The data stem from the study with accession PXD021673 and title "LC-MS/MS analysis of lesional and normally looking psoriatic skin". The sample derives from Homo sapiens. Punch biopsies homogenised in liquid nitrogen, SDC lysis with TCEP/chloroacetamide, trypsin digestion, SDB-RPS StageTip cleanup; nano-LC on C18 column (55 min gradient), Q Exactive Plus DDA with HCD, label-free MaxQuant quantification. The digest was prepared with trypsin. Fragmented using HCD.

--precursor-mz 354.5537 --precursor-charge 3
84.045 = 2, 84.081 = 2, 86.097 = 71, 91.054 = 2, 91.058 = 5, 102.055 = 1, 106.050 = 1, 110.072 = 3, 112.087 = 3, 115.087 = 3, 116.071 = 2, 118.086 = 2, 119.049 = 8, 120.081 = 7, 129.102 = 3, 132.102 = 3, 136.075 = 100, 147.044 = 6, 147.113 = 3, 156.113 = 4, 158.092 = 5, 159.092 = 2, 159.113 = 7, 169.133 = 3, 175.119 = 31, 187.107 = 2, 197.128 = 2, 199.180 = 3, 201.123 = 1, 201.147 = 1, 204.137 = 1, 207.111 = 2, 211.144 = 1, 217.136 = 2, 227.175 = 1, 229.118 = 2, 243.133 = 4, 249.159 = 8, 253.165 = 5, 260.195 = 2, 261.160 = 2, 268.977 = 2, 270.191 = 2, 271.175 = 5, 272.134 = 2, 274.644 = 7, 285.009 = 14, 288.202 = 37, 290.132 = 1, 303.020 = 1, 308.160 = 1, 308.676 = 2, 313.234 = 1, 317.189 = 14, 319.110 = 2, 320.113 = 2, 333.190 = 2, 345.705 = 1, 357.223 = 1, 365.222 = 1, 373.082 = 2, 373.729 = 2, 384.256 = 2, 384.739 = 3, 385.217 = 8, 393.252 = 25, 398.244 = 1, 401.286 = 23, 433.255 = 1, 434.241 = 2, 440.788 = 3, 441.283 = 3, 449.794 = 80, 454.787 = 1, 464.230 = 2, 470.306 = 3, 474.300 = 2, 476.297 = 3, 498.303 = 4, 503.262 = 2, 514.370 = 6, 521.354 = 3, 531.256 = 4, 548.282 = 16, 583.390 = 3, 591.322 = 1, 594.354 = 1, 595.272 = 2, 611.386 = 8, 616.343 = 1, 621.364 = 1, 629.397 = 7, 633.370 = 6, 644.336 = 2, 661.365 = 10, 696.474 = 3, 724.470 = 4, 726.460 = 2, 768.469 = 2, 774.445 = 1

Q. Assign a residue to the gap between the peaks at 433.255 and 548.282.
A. A gap of 115.027 fits aspartate (D), residue mass 115.027.

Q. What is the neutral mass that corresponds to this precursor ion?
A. 1060.639 Da, the result of (m/z minus 1.00728) times 3.

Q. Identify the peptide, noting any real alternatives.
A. YLRDLLIR [0.99]

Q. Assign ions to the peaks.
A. imm. L/I 86.097; imm. R-NH3 112.087; imm. Y 136.075; y1-NH3 158.092; y1 175.119; internal LL-CO 199.180; internal DL-CO 201.123; y3(2+) 201.147; internal LL 227.175; internal DL 229.118; a2 249.159; y2-H2O 270.191; y2-NH3 271.175; internal RD 272.134; b4(2+) 274.644; y2 288.202; y3-NH3 384.256; y6-NH3(2+) 384.739; internal LRD 385.217; y6(2+) 393.252; y3 401.286; b3 433.255; y7-H2O(2+) 440.788; y7-NH3(2+) 441.283; y7(2+) 449.794; internal LRDL 498.303; y4 514.370; b4-NH3 531.256; b4 548.282; y5-H2O 611.386; y5 629.397; a5 633.370; b5-NH3 644.336; b5 661.365; y6-NH3 768.469; b6 774.445

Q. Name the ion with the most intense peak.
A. The signal at m/z 136.075 is annotated imm. Y: the immonium ion of tyrosine.

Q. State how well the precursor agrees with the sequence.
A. The error is 0.0 ppm, given a calculated m/z of 354.5537.

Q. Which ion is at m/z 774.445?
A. m/z 774.445 represents b6, namely the first 6 residues (YLRDLL), charge 1+.